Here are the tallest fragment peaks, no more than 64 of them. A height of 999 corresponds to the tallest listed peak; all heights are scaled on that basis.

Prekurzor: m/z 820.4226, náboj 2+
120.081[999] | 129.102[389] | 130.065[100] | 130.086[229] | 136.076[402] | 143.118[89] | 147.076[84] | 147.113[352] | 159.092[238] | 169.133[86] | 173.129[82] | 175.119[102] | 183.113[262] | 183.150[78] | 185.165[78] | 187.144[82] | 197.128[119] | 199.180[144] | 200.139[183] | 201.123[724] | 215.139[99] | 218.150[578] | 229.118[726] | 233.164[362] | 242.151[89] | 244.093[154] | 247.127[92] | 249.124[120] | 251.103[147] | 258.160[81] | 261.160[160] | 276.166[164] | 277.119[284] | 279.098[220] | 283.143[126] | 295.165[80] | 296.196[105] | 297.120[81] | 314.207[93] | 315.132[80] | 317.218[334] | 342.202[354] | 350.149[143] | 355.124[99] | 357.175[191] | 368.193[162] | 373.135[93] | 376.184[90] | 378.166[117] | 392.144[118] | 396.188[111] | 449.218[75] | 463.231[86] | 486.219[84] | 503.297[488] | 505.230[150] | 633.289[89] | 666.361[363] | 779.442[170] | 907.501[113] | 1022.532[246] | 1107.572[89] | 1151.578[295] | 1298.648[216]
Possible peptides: {"LDIFEDQLYWVAK": "confident"}
Modified residues: none | Elemental formula: C79H114N16O22 | Monoisotopic mass: 1638.8294 Da | Precursor mass error: +0.8 ppm | Bonds covered: 11 of 12 | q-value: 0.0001 | Source protein: Low-density lipoprotein receptor-related protein 2 (Lrp2, A2ARV4) | Species: Mus musculus | Specificity: one end was not made by the enzyme | Order taken from the database: L1-D2
Peak labels: Imm-F at 120.081, y1-H2O at 129.102, y1-NH3 at 130.086, Imm-Y at 136.076, y1 at 147.113, Imm-W at 159.092, y2-H2O at 200.139, a2 at 201.123, y2 at 218.150, b2 at 229.118, int IF-CO at 233.164, int QL at 242.151, int DQ at 244.093, int FE-CO at 249.124, int IF at 261.160, int FE at 277.119, a3 at 314.207, y3 at 317.218, b3 at 342.202, int YW at 350.149, int EDQ-H2O at 355.124, int DQL at 357.175, int EDQ at 373.135, int DIF at 376.184, int FED at 392.144, int YWV at 449.218, int LYW at 463.231, int EDQL at 486.219, y4 at 503.297, int DIFE at 505.230, y5 at 666.361, y6 at 779.442, y7 at 907.501, y8 at 1022.532, y9 at 1151.578, y10 at 1298.648

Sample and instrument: Sample origin: Mus musculus. The peptides come from proteins digested with trypsin. MS2 spectra: HCD, acquired on Q Exactive HF.